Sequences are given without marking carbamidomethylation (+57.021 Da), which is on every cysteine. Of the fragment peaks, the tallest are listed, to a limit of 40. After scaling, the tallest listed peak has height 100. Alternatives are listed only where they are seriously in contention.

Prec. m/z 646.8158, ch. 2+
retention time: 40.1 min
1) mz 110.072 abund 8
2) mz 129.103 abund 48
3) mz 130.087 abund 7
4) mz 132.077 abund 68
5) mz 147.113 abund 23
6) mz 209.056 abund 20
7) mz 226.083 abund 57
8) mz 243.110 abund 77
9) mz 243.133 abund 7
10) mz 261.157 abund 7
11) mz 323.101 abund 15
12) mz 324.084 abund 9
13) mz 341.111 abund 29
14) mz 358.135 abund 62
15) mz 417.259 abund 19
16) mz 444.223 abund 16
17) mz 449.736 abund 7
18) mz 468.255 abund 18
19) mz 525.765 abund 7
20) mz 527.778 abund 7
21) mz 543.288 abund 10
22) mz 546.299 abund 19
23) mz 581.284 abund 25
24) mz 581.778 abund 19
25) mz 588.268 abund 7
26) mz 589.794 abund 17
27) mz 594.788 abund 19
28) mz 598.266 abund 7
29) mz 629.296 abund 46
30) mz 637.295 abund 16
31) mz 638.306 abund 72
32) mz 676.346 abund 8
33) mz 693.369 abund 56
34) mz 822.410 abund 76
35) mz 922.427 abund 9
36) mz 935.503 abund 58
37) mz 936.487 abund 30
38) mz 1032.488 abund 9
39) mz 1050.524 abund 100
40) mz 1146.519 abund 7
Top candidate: NQDLEFERNK
Confidence: very high, 99%
Next best: none in contention
Modified residues: none; Molecular formula: C54H85N17O20; Error: +1.1 ppm; Intensity explained: 72%; Cleavages seen: 9 of 9; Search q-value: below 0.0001; Protein match: Cytoplasmic aconitate hydratase (Aco1, P28271); Residues: 142-151; Order taken from the database: none
Fragment ions: y8 at 1050.524 | b2 at 243.110 | y6 at 822.410 | p-17^2+ at 638.306 | b3 at 358.135 | y7 at 935.503 | b2-17 at 226.083 | y5 at 693.369 | y1-18 at 129.103 | b3-17 at 341.111 | y9-17^2+ at 581.284 | y1 at 147.113 | y4 at 546.299 | y3 at 417.259 | y7^2+ at 468.255 | y9^2+ at 589.794 | b8 at 1032.488 | y5-17 at 676.346 | int. LE at 243.133 | y1-17 at 130.087 | y8^2+ at 525.765 | b9 at 1146.519 | y2 at 261.157

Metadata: Sample from Mus musculus. Recorded for this sample: material: primary hepatocytes; genotype: liver-specific Cluh knockout. The peptides come from proteins digested with trypsin. Measured on Q Exactive (HCD).